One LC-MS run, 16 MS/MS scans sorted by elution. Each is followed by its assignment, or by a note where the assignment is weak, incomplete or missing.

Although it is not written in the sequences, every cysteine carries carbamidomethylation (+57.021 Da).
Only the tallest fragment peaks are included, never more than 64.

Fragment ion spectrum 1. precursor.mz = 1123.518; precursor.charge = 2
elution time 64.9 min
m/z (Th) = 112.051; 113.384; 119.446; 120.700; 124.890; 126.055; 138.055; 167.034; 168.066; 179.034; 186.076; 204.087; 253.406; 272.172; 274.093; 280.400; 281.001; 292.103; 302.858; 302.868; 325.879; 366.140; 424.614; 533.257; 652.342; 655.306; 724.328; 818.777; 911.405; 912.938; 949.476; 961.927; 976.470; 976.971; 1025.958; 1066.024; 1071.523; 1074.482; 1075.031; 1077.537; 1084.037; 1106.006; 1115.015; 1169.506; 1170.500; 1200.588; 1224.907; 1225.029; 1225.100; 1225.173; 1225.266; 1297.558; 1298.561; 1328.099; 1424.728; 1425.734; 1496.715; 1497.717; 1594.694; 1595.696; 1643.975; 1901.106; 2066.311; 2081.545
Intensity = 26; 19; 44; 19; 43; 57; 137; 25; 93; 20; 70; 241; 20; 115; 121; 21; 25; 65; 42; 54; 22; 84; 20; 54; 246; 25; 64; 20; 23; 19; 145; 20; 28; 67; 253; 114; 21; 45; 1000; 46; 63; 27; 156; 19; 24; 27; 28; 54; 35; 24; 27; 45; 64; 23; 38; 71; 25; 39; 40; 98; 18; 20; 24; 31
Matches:
#1 VPGATGGDS[Phospho]PHLQPAEPPGEPR: 0.90
PTMs: phosphorylation on S9
Chemical formula: C93H145N28O35P
Theoretical neutral mass: 2245.0165 Da
Explained intensity: 25%
Annotation: 272.172 y2; 652.342 y6; 655.306 b8; 724.328 b9-H3PO4; 949.476 y9; 976.470 y20-H3PO4++; 1071.523 b12-H3PO4; 1077.537 y10; 1115.015 precursor-NH3++; 1169.506 b12; 1170.500 b12 M+1; 1297.558 b13; 1298.561 b13 M+1; 1424.728 y13; 1496.715 b16-H3PO4; 1497.717 b16-H3PO4 M+1; 1594.694 b16

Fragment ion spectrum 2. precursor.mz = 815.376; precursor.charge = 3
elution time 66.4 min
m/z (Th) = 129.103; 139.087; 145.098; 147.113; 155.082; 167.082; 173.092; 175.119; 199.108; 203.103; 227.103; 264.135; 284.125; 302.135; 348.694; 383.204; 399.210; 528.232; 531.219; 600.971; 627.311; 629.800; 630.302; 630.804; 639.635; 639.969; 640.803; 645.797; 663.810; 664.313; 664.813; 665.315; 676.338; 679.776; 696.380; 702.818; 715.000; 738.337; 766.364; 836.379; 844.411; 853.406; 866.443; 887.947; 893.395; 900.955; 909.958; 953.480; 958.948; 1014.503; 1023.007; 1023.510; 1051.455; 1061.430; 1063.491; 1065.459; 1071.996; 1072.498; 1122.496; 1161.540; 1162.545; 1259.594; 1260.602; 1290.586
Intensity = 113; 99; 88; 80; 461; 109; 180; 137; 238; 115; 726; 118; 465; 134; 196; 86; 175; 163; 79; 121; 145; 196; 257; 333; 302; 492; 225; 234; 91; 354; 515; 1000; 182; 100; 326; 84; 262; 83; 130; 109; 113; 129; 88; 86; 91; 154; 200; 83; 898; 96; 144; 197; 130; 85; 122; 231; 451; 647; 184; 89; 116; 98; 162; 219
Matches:
#1 ATEPEPSGSIANPAASTS[Phospho]PSLSHR: 0.95
PTMs: phosphorylation on S18
Chemical formula: C98H159N30O41P
Theoretical neutral mass: 2443.1017 Da
Explained intensity: 46%
Annotation: 145.098 a2; 155.082 b2-H2O; 173.092 b2; 175.119 y1; 284.125 b3-H2O; 302.135 b3; 348.694 y6++; 383.204 y7-H3PO4++; 399.210 y3; 528.232 b5; 645.797 y12++; 696.380 y6; 702.818 y13++; 715.000 y21+++; 738.337 y14++; 866.443 y8-H3PO4; 909.958 y19-H3PO4++; 953.480 y9-H3PO4; 958.948 y19++; 1023.007 y21-H3PO4++; 1023.510 y21-H3PO4++ M+1; 1051.455 y9; 1063.491 y21-NH3++; 1071.996 y21++; 1072.498 y21++ M+1; 1122.496 y10; 1290.586 y12

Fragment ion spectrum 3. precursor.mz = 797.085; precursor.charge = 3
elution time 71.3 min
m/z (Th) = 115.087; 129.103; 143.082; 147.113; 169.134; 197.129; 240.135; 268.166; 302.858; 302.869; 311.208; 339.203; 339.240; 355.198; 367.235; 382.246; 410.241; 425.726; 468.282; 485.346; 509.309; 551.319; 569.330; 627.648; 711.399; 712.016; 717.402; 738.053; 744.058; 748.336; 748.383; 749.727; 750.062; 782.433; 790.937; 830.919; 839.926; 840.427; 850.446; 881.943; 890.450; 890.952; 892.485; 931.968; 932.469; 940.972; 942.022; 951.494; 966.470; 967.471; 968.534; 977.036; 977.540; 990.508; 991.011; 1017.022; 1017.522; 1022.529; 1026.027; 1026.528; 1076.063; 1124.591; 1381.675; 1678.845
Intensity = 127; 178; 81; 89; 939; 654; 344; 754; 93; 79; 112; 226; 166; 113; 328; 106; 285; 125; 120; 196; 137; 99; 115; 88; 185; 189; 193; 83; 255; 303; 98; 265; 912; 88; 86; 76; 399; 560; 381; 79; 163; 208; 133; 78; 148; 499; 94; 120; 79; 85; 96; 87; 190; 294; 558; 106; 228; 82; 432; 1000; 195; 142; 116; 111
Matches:
#1 AAPVAVTTPTVSSGQATPTS[Phospho]PIKK: 0.90
#2 AAPVAVTTPTVSSGQATPT[Phospho]SPIKK: 0.10
PTMs: phosphorylation on S20
Chemical formula: C101H174N27O37P
Theoretical neutral mass: 2388.2302 Da
Explained intensity: 66%
Annotation for the leading candidate: 115.087 a2; 129.103 y1-H2O; 143.082 b2; 147.113 y1; 240.135 b3; 268.166 int APV; 311.208 a4; 339.203 b4; 339.240 int PIK; 367.235 int PVAV; 382.246 a5; 410.241 b5; 425.726 y7++; 468.282 int PVAVT; 485.346 y4; 509.309 b6; 569.330 int PVAVTT; 711.399 b8; 749.727 y22+++; 790.937 y16-H3PO4++; 830.919 y16-H2O++; 839.926 y16++; 840.427 y16++ M+1; 850.446 y7; 881.943 y17-NH3++; 890.450 y17++; 890.952 y17++ M+1; 931.968 y18-H2O++; 932.469 y18-NH3++; 940.972 y18++; 951.494 y8; 977.036 y20-H3PO4++; 977.540 y20-H3PO4++ M+1; 990.508 y19++; 991.011 y19++ M+1; 1017.022 y20-H2O++; 1017.522 y20-NH3++; 1022.529 y9; 1026.027 y20++; 1026.528 y20++ M+1; 1381.675 y13; 1678.845 y16

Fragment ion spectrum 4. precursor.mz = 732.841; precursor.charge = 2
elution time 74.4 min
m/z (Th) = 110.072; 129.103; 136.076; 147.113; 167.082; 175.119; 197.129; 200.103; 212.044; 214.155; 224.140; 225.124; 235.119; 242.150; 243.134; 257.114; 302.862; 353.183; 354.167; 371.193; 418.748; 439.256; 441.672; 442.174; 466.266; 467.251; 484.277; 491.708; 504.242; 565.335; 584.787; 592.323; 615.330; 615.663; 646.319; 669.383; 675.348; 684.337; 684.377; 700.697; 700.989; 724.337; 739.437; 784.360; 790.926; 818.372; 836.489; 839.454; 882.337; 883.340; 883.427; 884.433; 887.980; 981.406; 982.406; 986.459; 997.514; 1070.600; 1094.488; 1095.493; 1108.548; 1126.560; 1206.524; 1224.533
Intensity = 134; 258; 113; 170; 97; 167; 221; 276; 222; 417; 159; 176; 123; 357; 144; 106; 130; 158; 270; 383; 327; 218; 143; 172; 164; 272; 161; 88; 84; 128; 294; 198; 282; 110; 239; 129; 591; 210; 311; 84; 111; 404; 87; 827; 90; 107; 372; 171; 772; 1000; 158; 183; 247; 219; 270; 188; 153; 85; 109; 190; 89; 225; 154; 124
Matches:
#1 QLEIVPNS[Phospho]AEER: 0.99
PTMs: phosphorylation on S8
Chemical formula: C58H98N17O25P
Theoretical neutral mass: 1463.6657 Da
Explained intensity: 38%
Annotation: 175.119 y1; 214.155 a2; 224.140 b2-H2O; 225.124 b2-NH3; 242.150 b2; 353.183 b3-H2O; 354.167 b3-NH3; 371.193 b3; 439.256 int EIVP; 441.672 y7++; 466.266 b4-H2O; 467.251 b4-NH3; 484.277 b4; 504.242 y4; 565.335 b5-H2O; 784.360 y7-H3PO4; 882.337 y7; 883.427 y8-H3PO4; 981.406 y8; 982.406 y8 M+1; 1094.488 y9

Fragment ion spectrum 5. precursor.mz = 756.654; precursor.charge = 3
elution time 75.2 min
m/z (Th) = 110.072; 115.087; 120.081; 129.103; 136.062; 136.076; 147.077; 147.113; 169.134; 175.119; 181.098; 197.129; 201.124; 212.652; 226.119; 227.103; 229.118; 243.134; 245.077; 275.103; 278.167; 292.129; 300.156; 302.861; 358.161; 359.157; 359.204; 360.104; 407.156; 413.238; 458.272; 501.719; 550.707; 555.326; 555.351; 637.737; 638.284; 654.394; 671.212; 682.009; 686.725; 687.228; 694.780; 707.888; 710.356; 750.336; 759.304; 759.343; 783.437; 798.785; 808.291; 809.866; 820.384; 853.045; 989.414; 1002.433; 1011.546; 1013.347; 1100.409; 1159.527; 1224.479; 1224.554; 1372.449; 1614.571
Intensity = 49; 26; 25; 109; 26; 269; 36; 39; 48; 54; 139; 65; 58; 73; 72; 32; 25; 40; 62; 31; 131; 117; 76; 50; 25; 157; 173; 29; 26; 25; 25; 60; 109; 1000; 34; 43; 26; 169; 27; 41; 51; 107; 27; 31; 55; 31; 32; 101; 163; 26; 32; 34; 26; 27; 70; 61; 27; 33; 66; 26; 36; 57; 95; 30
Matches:
#1 AKGDSES[Phospho]EEDEDLEVPVPSR: 0.55
#2 AKGDS[Phospho]ESEEDEDLEVPVPSR: 0.35
Annotation for the leading candidate: 169.134 int VP-CO; 175.119 y1; 197.129 int VP; 201.124 int DL-CO; 229.118 int DL; 243.134 int LE; 245.077 int ED; 278.167 y5++; 358.161 int EDL; 359.204 y3; 360.104 int DED; 458.272 y4; 555.326 y5; 637.737 b12-H3PO4++; 654.394 y6; 686.725 b12++; 783.437 y7; 798.785 b14-H2O++; 1011.546 y9; 1013.347 b9; 1372.449 b12; 1614.571 b14

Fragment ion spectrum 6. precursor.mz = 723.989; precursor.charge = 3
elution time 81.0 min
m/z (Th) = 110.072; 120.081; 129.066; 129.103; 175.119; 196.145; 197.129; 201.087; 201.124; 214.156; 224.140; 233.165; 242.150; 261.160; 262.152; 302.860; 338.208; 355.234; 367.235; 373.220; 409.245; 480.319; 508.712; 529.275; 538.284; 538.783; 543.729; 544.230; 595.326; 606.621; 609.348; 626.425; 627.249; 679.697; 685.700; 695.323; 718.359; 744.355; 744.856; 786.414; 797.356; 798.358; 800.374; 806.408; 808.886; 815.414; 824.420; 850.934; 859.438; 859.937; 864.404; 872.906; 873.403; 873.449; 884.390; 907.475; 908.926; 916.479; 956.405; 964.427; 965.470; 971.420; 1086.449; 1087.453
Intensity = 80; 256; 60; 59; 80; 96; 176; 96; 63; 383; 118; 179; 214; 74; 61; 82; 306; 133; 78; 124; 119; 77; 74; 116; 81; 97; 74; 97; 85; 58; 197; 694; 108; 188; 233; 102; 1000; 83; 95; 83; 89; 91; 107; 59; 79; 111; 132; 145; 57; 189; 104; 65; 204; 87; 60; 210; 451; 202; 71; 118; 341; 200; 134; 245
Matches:
#1 FLDDSHGDQALSSGLSS[Phospho]PTR: 0.65
#2 FLDDSHGDQALSSGLS[Phospho]SPTR: 0.20
Annotation for the leading candidate: 110.072 imm(H); 120.081 imm(F); 175.119 y1; 233.165 a2; 261.160 b2; 373.220 y3; 529.275 y5-H3PO4; 543.729 b10++; 544.230 b10++ M+1; 627.249 y5; 786.414 y8-H3PO4; 797.356 y7; 798.358 y7 M+1; 873.449 y9-H3PO4; 884.390 y8; 971.420 y9; 1086.449 b10

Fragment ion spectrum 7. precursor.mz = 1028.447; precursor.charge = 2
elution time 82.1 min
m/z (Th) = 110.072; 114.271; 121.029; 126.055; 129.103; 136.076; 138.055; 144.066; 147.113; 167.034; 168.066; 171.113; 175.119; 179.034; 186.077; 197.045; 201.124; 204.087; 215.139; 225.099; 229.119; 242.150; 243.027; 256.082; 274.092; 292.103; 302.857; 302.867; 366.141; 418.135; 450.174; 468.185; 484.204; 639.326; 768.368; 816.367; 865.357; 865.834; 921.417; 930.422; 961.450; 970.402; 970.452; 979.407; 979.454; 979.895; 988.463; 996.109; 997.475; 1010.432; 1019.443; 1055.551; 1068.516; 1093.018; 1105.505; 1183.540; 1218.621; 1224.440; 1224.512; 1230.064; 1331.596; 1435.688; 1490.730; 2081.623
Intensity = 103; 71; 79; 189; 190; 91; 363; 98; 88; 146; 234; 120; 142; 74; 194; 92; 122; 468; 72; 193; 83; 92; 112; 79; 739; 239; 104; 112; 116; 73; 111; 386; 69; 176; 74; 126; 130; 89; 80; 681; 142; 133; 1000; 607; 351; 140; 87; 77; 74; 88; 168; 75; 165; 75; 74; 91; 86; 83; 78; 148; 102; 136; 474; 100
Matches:
#1 HSSSS[Phospho]PPIDAASAEPYGFR: 0.65
#2 HSSS[Phospho]SPPIDAASAEPYGFR: 0.15
#3 HSS[Phospho]SSPPIDAASAEPYGFR: 0.10
Annotation for the leading candidate: 110.072 imm(H); 136.076 imm(Y); 175.119 y1; 225.099 b2; 468.185 b5-H3PO4; 639.326 y5; 768.368 y6; 979.454 precursor-H3PO4++; 997.475 y9; 1019.443 precursor-H2O++; 1068.516 y10; 1183.540 y11; 1490.730 y14

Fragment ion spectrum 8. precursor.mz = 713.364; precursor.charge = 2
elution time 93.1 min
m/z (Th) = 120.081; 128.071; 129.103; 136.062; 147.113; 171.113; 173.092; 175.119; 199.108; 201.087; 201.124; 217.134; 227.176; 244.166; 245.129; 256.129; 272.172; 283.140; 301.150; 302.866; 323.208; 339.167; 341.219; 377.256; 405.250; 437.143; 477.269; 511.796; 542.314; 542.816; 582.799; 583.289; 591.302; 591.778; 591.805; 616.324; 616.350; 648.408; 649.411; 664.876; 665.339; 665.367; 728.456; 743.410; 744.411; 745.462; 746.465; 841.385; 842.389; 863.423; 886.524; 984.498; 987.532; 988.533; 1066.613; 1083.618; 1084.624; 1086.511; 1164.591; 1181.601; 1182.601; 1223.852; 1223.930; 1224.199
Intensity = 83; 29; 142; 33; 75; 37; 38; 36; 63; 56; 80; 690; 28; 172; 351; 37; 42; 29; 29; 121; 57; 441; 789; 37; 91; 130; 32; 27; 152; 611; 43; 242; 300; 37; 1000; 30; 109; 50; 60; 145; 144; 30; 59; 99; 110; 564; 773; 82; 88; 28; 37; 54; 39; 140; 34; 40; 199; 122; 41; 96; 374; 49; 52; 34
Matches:
#1 PFPT[Phospho]GTPPPLPPK: 0.50
#2 PFPTGT[Phospho]PPPLPPK: 0.50
Annotation for the leading candidate: 120.081 imm(F); 129.103 y1-H2O; 147.113 y1; 217.134 a2; 244.166 y2; 245.129 b2; 256.129 int GTP; 323.208 y3-H2O; 341.219 y3; 405.250 int PPPL; 437.143 int PT[Phospho]GT; 542.314 y11-H3PO4++; 583.289 b6-H3PO4; 591.302 y11++; 648.408 y6; 745.462 y7; 987.532 b10-H3PO4; 1083.618 y11-H3PO4; 1181.601 y11

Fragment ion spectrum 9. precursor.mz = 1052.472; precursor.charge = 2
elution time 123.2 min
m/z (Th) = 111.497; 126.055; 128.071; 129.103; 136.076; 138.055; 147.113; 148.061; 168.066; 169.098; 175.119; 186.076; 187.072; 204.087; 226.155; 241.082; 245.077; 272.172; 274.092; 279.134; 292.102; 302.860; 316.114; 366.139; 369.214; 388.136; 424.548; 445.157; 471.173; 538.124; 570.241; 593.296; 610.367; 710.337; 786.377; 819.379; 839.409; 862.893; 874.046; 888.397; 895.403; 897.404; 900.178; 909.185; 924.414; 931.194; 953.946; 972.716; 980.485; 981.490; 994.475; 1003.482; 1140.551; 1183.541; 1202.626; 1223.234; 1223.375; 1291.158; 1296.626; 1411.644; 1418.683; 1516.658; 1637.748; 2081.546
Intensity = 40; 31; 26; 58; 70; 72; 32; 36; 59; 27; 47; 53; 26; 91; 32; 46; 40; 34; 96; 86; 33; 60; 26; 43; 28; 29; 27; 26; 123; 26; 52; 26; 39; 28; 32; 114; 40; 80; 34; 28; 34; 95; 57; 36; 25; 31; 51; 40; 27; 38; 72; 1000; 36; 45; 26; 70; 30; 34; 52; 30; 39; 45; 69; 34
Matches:
#1 VLS[Phospho]SPEDLTQDFEEMKR: 0.90
#2 VLSS[Phospho]PEDLTQDFEEMKR: 0.10
PTMs: phosphorylation on S3
Chemical formula: C86H139N22O35PS
Theoretical neutral mass: 2102.9232 Da
Explained intensity: 44%
Annotation for the leading candidate: 175.119 y1; 245.077 int ED; 369.214 b4-H3PO4; 710.337 b7-H3PO4; 819.379 y13++; 839.409 y6; 862.893 y14++; 897.404 y15-H3PO4++; 953.946 y16-H3PO4++; 1003.482 precursor-H3PO4++; 1183.541 y9; 1296.626 y10; 1411.644 y11; 1637.748 y13

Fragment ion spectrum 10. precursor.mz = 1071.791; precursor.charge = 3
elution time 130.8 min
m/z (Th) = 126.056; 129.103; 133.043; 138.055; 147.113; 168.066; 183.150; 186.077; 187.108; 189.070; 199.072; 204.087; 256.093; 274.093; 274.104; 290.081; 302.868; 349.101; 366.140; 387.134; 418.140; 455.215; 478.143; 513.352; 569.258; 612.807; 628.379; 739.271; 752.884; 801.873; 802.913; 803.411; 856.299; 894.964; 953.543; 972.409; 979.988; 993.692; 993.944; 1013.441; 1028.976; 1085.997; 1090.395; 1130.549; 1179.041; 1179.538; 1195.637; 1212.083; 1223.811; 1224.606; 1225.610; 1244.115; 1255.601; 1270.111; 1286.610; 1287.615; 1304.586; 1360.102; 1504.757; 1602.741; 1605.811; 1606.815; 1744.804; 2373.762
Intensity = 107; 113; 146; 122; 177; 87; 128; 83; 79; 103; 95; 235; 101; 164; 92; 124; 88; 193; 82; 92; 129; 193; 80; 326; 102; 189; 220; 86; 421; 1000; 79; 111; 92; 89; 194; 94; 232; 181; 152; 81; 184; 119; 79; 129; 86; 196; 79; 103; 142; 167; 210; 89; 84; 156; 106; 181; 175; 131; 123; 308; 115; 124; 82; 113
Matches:
#1 GMCEQSYWN[Deamidated]PLEDPPCQS[Phospho]PLDDPLRK: 0.50
#2 GMCEQSYWNPLEDPPCQS[Phospho]PLDDPLRK isolated at M+1: 0.40
Annotation for the leading candidate: 129.103 y1-H2O; 133.043 imm(C(cam)); 147.113 y1; 189.070 b2; 290.081 int CE; 349.101 b3; 418.140 int CEQ; 455.215 int N[Deamidated]PLE; 478.143 b4; 513.352 y4; 628.379 y5; 752.884 y13-H3PO4++; 801.873 y13++; 856.299 b7; 953.543 y8; 979.988 y17-H3PO4++; 1028.976 y17++; 1130.549 y19-H3PO4++; 1179.538 y19++; 1212.083 y20-H3PO4++; 1255.601 y21-H3PO4++; 1304.586 y21++; 1360.102 y22-NH3++; 1504.757 y13-H3PO4; 1602.741 y13

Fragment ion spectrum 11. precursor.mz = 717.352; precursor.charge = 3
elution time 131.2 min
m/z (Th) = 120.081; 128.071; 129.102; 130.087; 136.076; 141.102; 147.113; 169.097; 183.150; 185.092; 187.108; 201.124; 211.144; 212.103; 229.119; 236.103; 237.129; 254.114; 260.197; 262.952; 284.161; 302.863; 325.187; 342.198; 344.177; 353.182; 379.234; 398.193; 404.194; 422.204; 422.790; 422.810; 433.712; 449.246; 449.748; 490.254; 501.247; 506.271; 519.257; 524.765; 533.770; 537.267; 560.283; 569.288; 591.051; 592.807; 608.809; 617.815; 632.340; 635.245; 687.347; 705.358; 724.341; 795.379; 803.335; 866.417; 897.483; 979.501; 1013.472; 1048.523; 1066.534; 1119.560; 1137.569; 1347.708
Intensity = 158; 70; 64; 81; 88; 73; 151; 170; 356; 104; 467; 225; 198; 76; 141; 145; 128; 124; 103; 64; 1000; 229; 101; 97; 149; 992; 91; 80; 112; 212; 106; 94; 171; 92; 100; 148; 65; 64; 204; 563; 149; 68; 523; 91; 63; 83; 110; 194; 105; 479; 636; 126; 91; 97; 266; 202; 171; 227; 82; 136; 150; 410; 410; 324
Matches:
#1 NPLFDHAALSAPLPAPSS[Phospho]PPA: 0.95
PTMs: phosphorylation on S18
Chemical formula: C95H145N24O31P
Theoretical neutral mass: 2149.0245 Da
Explained intensity: 70%
Annotation: 120.081 imm(F); 169.097 y2-H2O; 183.150 int PL-CO; 185.092 int PS; 187.108 y2; 201.124 int LS; 211.144 int PL; 212.103 b2; 284.161 y3; 325.187 b3; 353.182 y4-H3PO4; 379.234 int APLP; 398.193 b7++; 433.712 b8++; 490.254 b9++; 524.765 b10-H2O++; 533.770 b10++; 537.267 y6-H3PO4; 560.283 b11-H2O++; 569.288 b11++; 608.809 b12-H2O++; 617.815 b12++; 635.245 y6; 705.358 y8-H3PO4; 724.341 b6; 795.379 b7; 803.335 y8; 866.417 b8; 979.501 b9; 1013.472 y10; 1048.523 b10-H2O; 1066.534 b10; 1119.560 b11-H2O; 1137.569 b11; 1347.708 b13

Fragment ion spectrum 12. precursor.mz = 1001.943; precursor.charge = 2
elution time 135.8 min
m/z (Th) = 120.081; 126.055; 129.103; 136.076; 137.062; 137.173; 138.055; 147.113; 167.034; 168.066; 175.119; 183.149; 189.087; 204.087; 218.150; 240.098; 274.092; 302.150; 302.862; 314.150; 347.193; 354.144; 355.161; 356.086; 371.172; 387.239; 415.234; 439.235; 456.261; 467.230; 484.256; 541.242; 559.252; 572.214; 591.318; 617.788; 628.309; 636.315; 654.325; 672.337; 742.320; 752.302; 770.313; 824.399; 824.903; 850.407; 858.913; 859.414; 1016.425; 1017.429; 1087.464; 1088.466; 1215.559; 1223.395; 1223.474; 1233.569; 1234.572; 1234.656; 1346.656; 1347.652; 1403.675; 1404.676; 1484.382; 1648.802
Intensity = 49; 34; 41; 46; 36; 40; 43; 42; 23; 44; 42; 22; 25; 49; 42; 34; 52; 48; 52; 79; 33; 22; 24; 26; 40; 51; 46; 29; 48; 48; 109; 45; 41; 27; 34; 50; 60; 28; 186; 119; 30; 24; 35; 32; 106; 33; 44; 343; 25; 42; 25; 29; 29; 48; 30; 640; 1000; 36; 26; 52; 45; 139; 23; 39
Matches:
#1 STS[Phospho]PFGIPEEASEMLEAK: 0.98
PTMs: phosphorylation on S3
Chemical formula: C83H132N19O34PS
Theoretical neutral mass: 2001.8642 Da
Explained intensity: 31%
Annotation: 120.081 imm(F); 129.103 y1-H2O; 147.113 y1; 189.087 b2; 218.150 y2; 302.150 int PFG; 347.193 y3; 355.161 b4-H3PO4; 356.086 b3; 415.234 int PFGI; 559.252 b6-H3PO4; 591.318 y5; 672.337 b7-H3PO4; 742.320 a7; 752.302 b7-H2O; 770.313 b7; 824.399 y15++; 858.913 y16-H3PO4++; 1215.559 y11-H2O; 1233.569 y11; 1346.656 y12; 1403.675 y13

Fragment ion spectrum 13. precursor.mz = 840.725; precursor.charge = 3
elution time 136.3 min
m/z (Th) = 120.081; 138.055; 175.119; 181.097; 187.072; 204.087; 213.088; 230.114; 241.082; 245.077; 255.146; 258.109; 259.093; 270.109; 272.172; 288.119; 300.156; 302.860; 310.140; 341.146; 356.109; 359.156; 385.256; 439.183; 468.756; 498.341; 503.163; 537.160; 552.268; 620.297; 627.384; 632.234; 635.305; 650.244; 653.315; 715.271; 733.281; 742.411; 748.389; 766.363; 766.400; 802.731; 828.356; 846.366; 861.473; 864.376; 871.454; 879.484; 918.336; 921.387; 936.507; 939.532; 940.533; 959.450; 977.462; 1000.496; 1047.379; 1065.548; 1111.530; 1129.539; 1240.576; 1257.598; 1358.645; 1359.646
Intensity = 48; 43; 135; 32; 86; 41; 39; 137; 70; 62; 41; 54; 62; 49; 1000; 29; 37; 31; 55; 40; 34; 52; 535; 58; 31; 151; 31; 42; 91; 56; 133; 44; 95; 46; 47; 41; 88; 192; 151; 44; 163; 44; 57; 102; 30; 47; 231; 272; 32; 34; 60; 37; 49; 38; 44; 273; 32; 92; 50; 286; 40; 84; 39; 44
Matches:
#1 DTAQEELKT[Phospho]QFN[Deamidated]DIMTVAKEK: 0.15
#2 MSVSRTMEDSCELDLVYVTER: 0.15
#3 DTAQEELKTQFNDIMT[Phospho]VAKEK isolated at M+1: 0.05
#4 another sequence or form: 0.65
Annotation for the leading candidate: 120.081 imm(F); 270.109 b3-H2O; 288.119 b3

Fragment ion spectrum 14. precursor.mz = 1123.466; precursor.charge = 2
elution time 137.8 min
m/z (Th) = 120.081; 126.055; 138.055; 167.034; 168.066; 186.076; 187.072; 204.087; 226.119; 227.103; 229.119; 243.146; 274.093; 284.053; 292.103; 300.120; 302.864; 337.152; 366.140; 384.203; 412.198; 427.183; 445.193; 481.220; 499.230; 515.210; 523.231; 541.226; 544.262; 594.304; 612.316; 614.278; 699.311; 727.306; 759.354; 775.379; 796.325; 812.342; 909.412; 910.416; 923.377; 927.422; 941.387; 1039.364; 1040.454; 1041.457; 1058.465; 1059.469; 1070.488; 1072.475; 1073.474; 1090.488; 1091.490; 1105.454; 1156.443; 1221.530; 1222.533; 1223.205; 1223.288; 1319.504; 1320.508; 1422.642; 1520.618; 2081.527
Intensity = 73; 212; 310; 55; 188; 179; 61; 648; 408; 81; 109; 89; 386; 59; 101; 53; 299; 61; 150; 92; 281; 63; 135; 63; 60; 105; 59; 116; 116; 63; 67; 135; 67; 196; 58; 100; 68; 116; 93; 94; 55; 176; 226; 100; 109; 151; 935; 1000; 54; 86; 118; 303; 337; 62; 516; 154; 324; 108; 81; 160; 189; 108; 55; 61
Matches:
#1 ADEPQWSLYPSDSQVS[Phospho]EEV: 0.85
#2 ADEPQWSLYPSDS[Phospho]QVSEEV: 0.05
PTMs: phosphorylation on S16
Chemical formula: C94H137N22O40P
Theoretical neutral mass: 2244.9100 Da
Explained intensity: 52%
Annotation for the leading candidate: 187.072 b2; 229.119 y2-H2O; 300.120 int PSD; 412.198 int PQW; 445.193 y4-H3PO4; 499.230 int PQWS; 515.210 int PSDSQ; 541.226 b5; 544.262 y5-H3PO4; 612.316 int PQWSL; 614.278 int PSDSQV; 699.311 a6; 727.306 b6; 759.354 y7-H3PO4; 775.379 int PQWSLY; 796.325 b7-H2O; 909.412 b8-H2O; 910.416 b8-H2O M+1; 927.422 b8; 1058.465 y10-H3PO4; 1059.469 y10-H3PO4 M+1; 1072.475 b9-H2O; 1090.488 b9; 1091.490 b9 M+1; 1156.443 y10; 1221.530 y11-H3PO4; 1319.504 y11; 1320.508 y11 M+1

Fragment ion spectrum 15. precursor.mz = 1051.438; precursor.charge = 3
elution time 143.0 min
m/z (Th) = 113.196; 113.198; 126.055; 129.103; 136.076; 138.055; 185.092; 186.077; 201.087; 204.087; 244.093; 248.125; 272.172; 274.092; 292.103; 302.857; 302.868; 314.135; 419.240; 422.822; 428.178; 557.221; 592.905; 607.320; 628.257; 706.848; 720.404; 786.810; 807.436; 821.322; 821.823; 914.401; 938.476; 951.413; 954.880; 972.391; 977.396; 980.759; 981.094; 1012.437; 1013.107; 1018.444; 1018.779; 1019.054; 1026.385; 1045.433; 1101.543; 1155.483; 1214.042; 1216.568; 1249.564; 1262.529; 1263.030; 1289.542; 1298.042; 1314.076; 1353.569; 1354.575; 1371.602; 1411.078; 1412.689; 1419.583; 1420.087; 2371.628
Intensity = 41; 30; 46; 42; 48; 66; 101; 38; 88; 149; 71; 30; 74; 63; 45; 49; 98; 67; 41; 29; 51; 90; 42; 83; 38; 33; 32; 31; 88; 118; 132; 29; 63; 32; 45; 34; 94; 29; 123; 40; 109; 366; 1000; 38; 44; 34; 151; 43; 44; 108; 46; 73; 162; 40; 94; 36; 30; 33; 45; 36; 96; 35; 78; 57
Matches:
#1 AAENEAS[Phospho]QESALGAYS[Phospho]PVDYMSITSFPR isolated at M+1: 0.35
#2 AAEN[Deamidated]EAS[Phospho]QESALGAYS[Phospho]PVDYMSITSFPR: 0.30
#3 AAENEASQES[Phospho]ALGAYS[Phospho]PVDYMSITSFPR isolated at M+1: 0.10
#4 AAENEAS[Phospho]Q[Deamidated]ESALGAYS[Phospho]PVDYMSITSFPR: 0.10
#5 another sequence or form: 0.15
Annotation for the leading candidate: 136.076 imm(Y); 272.172 y2; 419.240 y3; 607.320 y5; 706.848 y12++; 720.404 y6; 807.436 y7; 938.476 y8; 1018.444 precursor-H3PO4+++; 1018.779 precursor-H3PO4+++ M+1; 1045.433 precursor-NH3+++; 1101.543 y9; 1216.568 y10; 1412.689 y12

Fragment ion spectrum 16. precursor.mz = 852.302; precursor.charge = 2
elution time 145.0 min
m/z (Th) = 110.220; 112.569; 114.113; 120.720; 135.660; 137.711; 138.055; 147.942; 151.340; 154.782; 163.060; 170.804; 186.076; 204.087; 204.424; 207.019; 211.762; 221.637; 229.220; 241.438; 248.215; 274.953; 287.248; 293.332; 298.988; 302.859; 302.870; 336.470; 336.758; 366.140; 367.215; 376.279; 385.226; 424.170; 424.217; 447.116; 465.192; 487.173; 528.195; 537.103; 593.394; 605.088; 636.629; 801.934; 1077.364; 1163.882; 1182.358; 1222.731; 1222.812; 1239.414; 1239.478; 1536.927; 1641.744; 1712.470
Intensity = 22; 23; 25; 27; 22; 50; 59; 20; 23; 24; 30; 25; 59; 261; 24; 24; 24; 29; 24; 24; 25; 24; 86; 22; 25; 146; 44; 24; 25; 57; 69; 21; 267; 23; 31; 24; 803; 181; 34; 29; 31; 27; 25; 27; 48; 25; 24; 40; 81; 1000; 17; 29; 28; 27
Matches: no confident match

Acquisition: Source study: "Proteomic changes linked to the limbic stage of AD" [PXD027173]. Species sampled: Homo sapiens. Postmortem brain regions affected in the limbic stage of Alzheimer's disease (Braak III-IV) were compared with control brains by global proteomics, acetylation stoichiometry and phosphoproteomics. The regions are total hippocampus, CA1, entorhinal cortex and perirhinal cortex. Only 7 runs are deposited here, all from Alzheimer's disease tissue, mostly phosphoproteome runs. The sample: material: brain tissue, entorhinal cortex; clinical group: Alzheimer's disease (Braak stage III-IV); extract: Fe(III)-IMAC phosphopeptide enrichment. Protease used: trypsin. Fragment spectra were generated by HCD and measured on Q Exactive HF.